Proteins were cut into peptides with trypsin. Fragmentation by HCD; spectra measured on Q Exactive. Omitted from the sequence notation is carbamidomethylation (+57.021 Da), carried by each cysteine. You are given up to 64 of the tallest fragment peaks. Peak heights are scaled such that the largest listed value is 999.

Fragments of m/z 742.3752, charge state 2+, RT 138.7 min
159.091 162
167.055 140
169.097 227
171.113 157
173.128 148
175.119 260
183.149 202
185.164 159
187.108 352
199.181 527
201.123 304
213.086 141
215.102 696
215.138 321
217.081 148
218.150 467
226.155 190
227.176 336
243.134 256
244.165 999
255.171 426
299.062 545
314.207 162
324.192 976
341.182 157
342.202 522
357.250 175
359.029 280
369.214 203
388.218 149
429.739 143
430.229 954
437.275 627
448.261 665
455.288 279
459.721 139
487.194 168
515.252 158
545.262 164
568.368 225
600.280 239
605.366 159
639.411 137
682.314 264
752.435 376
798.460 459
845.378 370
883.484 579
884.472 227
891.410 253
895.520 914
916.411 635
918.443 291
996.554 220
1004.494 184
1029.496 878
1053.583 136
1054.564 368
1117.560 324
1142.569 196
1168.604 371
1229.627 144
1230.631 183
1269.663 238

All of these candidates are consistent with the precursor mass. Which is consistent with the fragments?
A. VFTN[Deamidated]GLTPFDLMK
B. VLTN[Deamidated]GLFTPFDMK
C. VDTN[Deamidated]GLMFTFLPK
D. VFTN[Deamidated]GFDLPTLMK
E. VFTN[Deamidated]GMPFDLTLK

Choice C (VDTN[Deamidated]GLMFTFLPK). The matched b and y ions number 0 for A, 1 for B, 10 for C, 0 for D and 0 for E.

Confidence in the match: good, 95%
Peaks accounted for: 244.17 y2; 215.10 b2; 883.48 y7; 752.44 y6; 1168.60 y10; 187.11 a2; 1269.66 y11; 996.55 y8; 226.16 y2-H2O; 357.25 y3; 605.37 y5; 1053.58 y9